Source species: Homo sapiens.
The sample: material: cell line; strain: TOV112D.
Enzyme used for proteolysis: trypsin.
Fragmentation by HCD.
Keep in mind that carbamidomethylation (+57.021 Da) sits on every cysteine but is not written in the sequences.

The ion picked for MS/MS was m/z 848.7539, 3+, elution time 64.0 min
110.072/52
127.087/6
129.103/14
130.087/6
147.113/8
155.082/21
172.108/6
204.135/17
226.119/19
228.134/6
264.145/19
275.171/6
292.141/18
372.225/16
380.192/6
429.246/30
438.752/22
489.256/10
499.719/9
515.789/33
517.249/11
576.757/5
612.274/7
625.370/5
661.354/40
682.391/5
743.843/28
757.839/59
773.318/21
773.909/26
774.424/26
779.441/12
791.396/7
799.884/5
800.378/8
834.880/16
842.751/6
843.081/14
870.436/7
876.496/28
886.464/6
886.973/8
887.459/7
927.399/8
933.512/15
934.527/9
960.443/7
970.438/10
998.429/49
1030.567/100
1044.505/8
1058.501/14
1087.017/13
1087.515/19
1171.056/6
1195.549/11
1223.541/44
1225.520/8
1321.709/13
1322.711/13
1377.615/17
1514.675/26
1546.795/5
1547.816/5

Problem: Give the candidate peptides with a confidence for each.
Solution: GDRGENGSPGAPGAPGHPGPPGPVGPAGK [99%]

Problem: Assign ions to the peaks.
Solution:
1030.567: y12
757.839: b17²⁺
110.072: imm. H
998.429: b11
1223.541: b14
661.354: y15²⁺
515.789: y12²⁺
429.246: y5
876.496: y10
773.909: y18²⁺
1514.675: b17
438.752: y10²⁺
773.318: b8
155.082: int(PG)
226.119: int(PGA)
1087.515: b25²⁺+i
292.141: int(PGH)
1377.615: b16
204.135: y2
372.225: y4
834.880: b19²⁺
933.512: y11
129.103: y1-H2O
843.081: precursor-NH3³⁺
1058.501: b24²⁺
1322.711: y15+i
1321.709: y15
1087.017: b25²⁺
779.441: y9
1195.549: a14
517.249: int(PGAPGH)
970.438: a11
499.719: b11²⁺
886.973: y21²⁺+i
147.113: y1
927.399: b10
960.443: b22²⁺
612.274: b14²⁺
791.396: y27³⁺
380.192: int(PGAPG)
886.464: y21²⁺
1171.056: b27²⁺
130.087: y1-NH3
275.171: y3
127.087: int(PG-CO)
842.751: precursor-H2O³⁺
576.757: b13²⁺
682.391: y8
625.370: y7